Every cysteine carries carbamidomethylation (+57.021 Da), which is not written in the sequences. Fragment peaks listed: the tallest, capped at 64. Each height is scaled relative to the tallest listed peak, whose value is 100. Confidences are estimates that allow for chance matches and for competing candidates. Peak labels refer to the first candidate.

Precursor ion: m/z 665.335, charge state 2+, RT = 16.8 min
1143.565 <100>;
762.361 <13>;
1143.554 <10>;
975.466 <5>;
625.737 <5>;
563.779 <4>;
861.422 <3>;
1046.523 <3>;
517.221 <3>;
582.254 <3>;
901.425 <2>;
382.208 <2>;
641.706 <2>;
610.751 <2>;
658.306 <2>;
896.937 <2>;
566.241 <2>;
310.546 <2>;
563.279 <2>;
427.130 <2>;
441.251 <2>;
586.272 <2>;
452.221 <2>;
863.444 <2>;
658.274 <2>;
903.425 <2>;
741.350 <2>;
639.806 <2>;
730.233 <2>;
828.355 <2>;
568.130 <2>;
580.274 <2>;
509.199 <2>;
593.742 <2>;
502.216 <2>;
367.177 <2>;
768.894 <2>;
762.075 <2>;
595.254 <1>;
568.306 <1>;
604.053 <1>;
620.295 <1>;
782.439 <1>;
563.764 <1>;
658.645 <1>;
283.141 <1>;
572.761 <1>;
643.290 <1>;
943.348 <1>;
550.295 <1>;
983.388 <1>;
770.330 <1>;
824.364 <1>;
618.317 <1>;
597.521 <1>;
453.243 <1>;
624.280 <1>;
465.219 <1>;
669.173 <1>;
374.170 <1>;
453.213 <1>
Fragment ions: 283.14 int PAN; 382.21 int VPAN; 452.22 b5-NH3; 550.30 b6-H2O; 563.28 y11-H2O^2; 563.78 y11-NH3^2; 568.31 b6; 618.32 y5; 658.31 y6-NH3; 762.36 y7; 824.36 b9-NH3; 861.42 y8; 975.47 y9; 1046.52 y10; 1143.57 y11
Possible sequences: {"SVPANVSGEDINK": 0.99}
PTMs: none; Molecular formula: C55H92N16O22; Calculated mass: 1328.6572 Da; Matched intensity: 62%; Bond coverage: 6 of 12; Neutral mass: 1328.655 Da; Residues whose order the peaks leave open: S1-V2, S7-G8, E9-K13

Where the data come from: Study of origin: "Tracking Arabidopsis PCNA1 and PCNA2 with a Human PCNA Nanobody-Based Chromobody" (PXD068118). This sample is of Arabidopsis thaliana origin. Experimental condition: material: flower buds; genotype: pPCNA1-PCNA1-TagRFP expressing; treatment: pull-down with RFP-Trap; extract: formaldehyde cross-linked RFP-Trap immunoprecipitate. The digest was prepared with trypsin. Acquired on timsTOF Pro 2.